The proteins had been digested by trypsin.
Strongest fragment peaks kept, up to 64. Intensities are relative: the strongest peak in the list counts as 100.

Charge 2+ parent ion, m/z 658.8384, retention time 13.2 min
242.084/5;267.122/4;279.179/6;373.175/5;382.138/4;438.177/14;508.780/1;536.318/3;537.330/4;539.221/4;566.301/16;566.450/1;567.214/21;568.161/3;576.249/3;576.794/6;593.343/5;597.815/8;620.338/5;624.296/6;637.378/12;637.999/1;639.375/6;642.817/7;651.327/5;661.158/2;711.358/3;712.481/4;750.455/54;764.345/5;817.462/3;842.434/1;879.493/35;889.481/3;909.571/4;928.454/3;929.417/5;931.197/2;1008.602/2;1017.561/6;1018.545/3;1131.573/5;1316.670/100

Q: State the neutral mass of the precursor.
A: In daltons, 1315.662, from (m/z − 1.00728) × 2.

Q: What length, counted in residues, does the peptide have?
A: 11 amino acid residues.

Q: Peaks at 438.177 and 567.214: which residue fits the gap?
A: Peak-to-peak difference 129.037; matches glutamate (E), residue mass 129.043.

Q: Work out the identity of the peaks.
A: y4 536.318, y5 637.378, y6 750.455, y7 879.493, y8^2+ 508.780, y9 1131.573, y9^2+ 566.301, b4 438.177, b5 567.214, y5-NH3 620.338, a5 539.221, int(DHE) 382.138

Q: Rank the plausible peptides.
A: NADHELTFTLR 0.99

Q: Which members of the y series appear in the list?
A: y4, y5, y6, y7, y8 and y9.

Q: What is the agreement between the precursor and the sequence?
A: A theoretical m/z of 658.8333 puts the error at +7.7 ppm.

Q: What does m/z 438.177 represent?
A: The ion b4 accounts for m/z 438.177: the first 4 residues (NADH), charge 1+.

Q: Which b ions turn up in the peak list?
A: b4 and b5.